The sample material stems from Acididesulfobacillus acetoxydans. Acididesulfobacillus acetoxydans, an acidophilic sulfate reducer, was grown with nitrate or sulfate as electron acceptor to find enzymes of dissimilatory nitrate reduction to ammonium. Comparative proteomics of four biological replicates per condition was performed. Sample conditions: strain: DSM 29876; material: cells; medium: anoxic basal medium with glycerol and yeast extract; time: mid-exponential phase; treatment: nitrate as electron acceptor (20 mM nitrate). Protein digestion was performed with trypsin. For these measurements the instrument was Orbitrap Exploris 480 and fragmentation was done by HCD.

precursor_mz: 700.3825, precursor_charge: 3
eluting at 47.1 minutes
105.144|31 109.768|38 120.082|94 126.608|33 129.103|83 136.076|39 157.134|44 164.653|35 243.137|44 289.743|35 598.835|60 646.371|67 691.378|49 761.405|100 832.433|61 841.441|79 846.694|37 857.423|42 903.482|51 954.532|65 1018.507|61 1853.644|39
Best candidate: EGIKNLDAILEAADGLMVAR
How sure: 90%
PTMs: none; Chemical formula: C90H155N25O30S; Precursor mass error: +7.8 ppm; Intensity explained: 44%; Bond coverage: 6 of 19; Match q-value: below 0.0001; Protein: Pyruvate kinase (DEACI_2592, A0A8S0WZE6); Species: Acididesulfobacillus acetoxydans; Neutral mass: 2098.126 Da; Residues the ladder does not order: E1-A8, L10-E11, G15-R20
Matched peaks:
- y6, 646.371
- y7, 761.405
- y8, 832.433
- y9, 903.482
- b8, 841.441
- b9, 954.532
- b11^2, 598.835
- int LE, 243.137